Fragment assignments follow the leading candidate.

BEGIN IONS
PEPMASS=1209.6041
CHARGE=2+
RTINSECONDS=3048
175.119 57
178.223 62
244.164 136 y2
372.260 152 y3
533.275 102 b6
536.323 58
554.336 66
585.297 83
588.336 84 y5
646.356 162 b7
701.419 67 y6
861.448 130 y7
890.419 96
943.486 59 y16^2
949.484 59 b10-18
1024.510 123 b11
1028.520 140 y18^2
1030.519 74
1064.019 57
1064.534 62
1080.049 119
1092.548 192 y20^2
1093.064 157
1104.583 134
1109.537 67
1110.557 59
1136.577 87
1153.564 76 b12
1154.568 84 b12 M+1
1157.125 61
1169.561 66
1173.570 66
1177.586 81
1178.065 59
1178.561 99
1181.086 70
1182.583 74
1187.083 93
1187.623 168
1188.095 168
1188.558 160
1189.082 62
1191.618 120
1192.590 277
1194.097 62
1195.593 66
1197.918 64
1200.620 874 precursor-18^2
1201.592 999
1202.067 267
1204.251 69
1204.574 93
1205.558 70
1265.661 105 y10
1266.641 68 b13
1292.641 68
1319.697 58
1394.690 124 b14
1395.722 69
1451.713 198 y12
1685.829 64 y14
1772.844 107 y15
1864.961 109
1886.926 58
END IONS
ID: AYGAGLLSSFGELQYC(cam)LSEKPK (0.99)
Mass error: -0.0 ppm
Intensity explained: 39%
Bonds covered: 15 of 21
Order taken from the database: A1-Y2, G3-A4, G5-L6, S9-F10, S18-E19, P21-K22

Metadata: Experimental condition: run type: standard. These are HCD spectra. No biological sample was used; the peptides were synthesised.